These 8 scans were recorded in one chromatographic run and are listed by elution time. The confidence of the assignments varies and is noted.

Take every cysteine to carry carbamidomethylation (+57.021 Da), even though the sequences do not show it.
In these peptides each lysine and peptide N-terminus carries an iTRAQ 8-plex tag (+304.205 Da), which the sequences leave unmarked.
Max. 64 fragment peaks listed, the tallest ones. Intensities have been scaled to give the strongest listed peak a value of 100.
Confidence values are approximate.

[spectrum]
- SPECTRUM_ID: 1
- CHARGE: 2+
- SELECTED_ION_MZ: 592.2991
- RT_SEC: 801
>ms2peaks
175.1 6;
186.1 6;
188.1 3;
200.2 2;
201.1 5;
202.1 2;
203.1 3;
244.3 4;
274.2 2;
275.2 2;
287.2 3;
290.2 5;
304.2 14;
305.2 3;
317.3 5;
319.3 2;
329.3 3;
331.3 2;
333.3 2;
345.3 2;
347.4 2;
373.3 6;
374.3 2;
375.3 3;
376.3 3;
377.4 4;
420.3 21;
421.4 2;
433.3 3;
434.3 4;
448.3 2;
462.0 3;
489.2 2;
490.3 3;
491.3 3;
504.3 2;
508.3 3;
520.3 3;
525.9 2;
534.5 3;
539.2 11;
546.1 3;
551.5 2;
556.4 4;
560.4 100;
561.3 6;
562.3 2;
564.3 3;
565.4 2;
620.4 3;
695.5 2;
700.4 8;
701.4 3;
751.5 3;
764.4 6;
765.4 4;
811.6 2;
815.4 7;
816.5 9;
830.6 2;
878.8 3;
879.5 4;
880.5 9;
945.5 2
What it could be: {"DAM(ox)LEER": "80%", "EVSMEER": "10%"}
Peak labels (best match): y1 (175.1), y2-NH3 (287.2), y2 (304.2), b1 (420.3), b1 isotope (421.4), y3 (433.3), b2 (491.3), b3-H2O (620.4), b4 (751.5), y6 (764.4), y6 isotope (765.4), b5 (880.5)

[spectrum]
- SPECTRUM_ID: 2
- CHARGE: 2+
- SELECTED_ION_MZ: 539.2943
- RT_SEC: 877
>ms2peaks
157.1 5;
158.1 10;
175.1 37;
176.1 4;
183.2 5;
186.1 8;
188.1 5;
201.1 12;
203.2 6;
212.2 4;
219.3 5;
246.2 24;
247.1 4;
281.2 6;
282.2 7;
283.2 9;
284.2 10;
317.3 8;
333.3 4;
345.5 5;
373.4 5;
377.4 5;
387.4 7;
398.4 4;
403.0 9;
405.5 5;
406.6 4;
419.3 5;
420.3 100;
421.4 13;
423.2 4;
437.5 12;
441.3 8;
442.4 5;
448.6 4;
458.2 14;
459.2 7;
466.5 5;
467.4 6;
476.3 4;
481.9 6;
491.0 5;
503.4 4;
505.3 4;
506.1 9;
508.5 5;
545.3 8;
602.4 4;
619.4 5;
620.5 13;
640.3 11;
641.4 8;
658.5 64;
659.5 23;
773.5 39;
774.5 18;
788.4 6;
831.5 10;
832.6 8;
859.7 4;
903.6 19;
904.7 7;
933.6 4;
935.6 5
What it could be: unassigned

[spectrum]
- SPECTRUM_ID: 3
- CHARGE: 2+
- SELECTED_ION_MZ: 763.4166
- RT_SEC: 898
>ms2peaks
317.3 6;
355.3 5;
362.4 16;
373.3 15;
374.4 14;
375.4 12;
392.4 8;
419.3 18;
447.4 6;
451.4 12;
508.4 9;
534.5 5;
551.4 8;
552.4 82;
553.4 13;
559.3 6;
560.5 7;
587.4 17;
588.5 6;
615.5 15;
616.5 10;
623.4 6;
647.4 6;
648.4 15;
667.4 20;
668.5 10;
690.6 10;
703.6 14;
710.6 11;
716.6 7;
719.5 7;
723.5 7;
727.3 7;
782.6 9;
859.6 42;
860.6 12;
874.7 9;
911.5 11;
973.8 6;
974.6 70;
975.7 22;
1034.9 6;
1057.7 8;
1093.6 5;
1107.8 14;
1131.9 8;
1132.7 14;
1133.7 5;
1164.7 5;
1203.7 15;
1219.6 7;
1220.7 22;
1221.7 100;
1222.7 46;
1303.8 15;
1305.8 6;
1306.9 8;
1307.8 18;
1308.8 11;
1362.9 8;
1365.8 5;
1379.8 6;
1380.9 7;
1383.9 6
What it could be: {"GGPVEDDTK": "99%"}
Protein match: Nucleolar GTP-binding protein 2 (Gnl2, F7ENI9)
Residues: 592-600
Peak labels: b1 (362.4), b2 (419.3), y5-H2O^2 (447.4), y1 (451.4), y2-H2O (534.5), y2 (552.4), y2 isotope (553.4), a4 (587.4), b4 (615.5), y3 (667.4), y3 isotope (668.5), a5 (716.6), y4 (782.6), b6 (859.6), b6 isotope (860.6), y5 (911.5), b7 (974.6), b7 isotope (975.7), b8-H2O (1057.7), y8 (1164.7)

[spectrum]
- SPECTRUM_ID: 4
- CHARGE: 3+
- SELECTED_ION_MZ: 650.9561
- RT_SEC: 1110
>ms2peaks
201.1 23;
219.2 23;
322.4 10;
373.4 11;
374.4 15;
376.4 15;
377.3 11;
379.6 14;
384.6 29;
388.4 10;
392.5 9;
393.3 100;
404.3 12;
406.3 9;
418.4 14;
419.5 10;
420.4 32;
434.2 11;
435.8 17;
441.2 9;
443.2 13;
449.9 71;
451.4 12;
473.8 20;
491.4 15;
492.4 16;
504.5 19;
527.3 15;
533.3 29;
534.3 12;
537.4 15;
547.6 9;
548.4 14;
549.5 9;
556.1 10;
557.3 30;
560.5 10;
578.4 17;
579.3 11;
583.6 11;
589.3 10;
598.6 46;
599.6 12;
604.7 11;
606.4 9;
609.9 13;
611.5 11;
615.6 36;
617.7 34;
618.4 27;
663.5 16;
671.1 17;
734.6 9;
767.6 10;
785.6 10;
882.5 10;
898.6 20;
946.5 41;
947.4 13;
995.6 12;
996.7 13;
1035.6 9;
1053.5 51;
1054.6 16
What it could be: unknown

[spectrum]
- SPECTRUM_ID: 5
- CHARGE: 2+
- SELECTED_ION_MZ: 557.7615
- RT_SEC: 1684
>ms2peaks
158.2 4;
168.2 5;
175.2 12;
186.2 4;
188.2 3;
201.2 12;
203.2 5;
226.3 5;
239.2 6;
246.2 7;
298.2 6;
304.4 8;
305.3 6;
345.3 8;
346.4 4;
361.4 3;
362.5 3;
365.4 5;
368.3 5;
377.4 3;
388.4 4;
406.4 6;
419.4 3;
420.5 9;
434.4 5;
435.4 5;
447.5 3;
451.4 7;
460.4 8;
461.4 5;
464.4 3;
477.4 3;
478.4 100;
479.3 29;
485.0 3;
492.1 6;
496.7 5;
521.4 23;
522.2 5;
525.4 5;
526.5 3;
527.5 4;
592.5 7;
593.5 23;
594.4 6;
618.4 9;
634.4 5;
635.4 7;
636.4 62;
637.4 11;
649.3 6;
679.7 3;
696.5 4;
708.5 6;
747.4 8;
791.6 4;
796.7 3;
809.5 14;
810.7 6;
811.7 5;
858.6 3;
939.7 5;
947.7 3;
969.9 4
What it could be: no reliable match

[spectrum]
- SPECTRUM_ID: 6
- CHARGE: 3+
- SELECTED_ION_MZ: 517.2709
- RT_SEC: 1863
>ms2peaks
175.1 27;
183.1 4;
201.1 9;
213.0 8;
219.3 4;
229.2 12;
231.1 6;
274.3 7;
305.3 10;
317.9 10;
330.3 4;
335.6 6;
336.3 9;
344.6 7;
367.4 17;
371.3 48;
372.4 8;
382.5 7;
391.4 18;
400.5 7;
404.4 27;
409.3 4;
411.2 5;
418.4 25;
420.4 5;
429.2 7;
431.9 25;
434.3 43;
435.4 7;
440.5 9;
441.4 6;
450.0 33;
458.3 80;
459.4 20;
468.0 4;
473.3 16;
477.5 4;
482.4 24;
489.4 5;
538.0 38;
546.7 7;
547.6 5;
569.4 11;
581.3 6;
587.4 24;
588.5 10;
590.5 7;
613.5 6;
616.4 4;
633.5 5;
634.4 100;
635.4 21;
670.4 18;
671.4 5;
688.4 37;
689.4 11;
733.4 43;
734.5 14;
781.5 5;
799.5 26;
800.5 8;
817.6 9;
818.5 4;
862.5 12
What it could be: {"EEGNQTQRQR": "80%"}
Peak labels: y1 (175.1), b5^2 (431.9), b1 (434.3), b1 isotope (435.4), y3 (459.4), b6-H2O^2 (473.3), b6^2 (482.4), y4-H2O (569.4), y4 (587.4), y4 isotope (588.5), y5-H2O (670.4), y5 or b9^2 (688.4), y6-NH3 (799.5), y6-NH3 isotope (800.5), b5 (862.5)

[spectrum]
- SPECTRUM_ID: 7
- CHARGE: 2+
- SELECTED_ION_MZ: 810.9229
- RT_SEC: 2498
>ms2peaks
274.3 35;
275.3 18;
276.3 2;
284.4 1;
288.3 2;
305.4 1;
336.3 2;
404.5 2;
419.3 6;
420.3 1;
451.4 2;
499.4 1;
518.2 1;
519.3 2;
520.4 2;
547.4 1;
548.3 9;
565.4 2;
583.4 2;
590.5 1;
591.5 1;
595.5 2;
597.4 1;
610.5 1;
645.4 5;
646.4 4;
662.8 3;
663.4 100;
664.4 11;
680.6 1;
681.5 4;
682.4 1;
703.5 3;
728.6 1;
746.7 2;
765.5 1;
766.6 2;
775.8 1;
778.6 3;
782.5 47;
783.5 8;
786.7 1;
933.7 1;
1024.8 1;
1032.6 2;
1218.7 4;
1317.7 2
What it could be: no peptide assigned

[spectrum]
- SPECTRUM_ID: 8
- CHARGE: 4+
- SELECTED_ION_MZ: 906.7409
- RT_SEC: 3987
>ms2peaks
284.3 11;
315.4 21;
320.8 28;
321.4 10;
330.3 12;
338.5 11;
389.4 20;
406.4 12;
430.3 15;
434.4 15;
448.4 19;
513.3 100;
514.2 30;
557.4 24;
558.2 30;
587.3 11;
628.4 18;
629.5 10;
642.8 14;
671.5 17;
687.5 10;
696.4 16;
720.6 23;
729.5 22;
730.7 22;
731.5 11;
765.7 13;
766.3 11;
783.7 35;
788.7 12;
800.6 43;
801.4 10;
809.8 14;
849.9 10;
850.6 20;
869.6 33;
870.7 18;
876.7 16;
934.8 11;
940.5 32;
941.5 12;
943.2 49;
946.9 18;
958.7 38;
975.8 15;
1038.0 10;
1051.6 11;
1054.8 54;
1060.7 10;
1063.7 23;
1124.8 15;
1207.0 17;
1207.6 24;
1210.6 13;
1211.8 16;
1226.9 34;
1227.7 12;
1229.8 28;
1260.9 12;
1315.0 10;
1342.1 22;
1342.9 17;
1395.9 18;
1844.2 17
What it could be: unassigned

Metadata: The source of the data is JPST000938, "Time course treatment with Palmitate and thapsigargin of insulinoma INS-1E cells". In terms of species, the sample is from Rattus rattus. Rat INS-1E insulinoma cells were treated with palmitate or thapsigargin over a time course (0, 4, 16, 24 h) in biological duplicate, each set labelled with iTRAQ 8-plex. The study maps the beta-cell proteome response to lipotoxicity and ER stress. The sample: material: INS-1E insulinoma cells; strain: INS-1E. The digesting enzyme was trypsin. Tandem mass spectra were obtained on LTQ Orbitrap Velos by means of CID fragmentation. MS2 resolution: low (0.5 m/z tolerance).